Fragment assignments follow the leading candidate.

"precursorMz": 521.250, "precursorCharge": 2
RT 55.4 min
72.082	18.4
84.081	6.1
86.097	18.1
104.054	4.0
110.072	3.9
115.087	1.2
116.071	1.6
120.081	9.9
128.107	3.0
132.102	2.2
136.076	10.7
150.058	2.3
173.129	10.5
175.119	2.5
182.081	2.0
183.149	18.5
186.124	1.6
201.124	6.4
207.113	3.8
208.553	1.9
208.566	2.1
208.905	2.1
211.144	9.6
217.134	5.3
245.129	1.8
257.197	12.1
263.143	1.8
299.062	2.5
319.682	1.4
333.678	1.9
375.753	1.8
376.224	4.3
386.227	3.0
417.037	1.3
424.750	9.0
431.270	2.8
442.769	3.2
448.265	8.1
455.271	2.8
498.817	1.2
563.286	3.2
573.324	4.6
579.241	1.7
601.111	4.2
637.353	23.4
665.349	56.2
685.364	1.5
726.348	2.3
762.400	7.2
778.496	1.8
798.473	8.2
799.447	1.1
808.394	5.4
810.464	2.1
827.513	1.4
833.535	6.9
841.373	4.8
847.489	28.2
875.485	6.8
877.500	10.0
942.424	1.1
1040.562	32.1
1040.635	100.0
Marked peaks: {"150.06": "y1", "263.14": "y2", "563.29": "y5", "726.35": "y6", "841.37": "y7", "942.42": "y8", "201.12": "b2", "173.13": "a2", "72.08": "Imm-V", "84.08": "Imm-K-NH3", "86.10": "Imm-L/I", "104.05": "Imm-M", "136.08": "Imm-Y"}
Assignment: VTDYGKDLM
Posterior probability: 99%
Other possibilities: -
PTMs: none
Calculated mass: 1040.4848 Da
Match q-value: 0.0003
Precursor neutral mass: 1040.485 Da

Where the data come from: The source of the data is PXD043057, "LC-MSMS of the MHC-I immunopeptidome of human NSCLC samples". Sample: Homo sapiens. Recorded for this sample: material: lung tumor tissue; clinical group: non-small cell lung carcinoma; extract: MHC class I immunoprecipitation (W6/32), eluted peptides. No protease was added before measurement. The data come from orbitrap.